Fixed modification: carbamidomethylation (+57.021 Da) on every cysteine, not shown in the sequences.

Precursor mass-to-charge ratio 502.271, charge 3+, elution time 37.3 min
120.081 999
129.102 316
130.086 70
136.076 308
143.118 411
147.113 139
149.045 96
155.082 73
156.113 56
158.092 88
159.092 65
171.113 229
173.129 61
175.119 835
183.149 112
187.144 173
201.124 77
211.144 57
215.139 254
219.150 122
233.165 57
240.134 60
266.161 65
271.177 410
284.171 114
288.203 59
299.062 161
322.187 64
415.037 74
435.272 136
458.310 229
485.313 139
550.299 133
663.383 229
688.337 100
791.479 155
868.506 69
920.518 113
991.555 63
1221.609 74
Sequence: IGLDDAEKLDLFR, 0.99
Mods: none | Elemental formula: C67H109N17O22 | Intensity explained: 50% | Bonds covered: 10 of 12 | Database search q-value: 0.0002 | Protein match: Unconventional myosin-VI (MYO6, Q9I8D1) | Position in protein: 327-339
Annotation: immonium F at 120.081; a2 at 143.118; y1-NH3 at 158.092; b2 at 171.113; y1 at 175.119; y2 at 322.187; y3 at 435.272; y4 at 550.299; y5 at 663.383; y6 at 791.479; y7 at 920.518; y8 at 991.555; y10 at 1221.609

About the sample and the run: This sample is of Gallus gallus origin. The sample: material: enrichment culture cell pellet from caecal digesta; treatment: 13C-labelled myo-inositol, 1 mM; dose: 1 mM; time: 8 hour incubation; medium: anaerobic minimal medium, 39 °C. The peptides result from digestion with trypsin. Note that the data were acquired on Q Exactive HF with HCD fragmentation.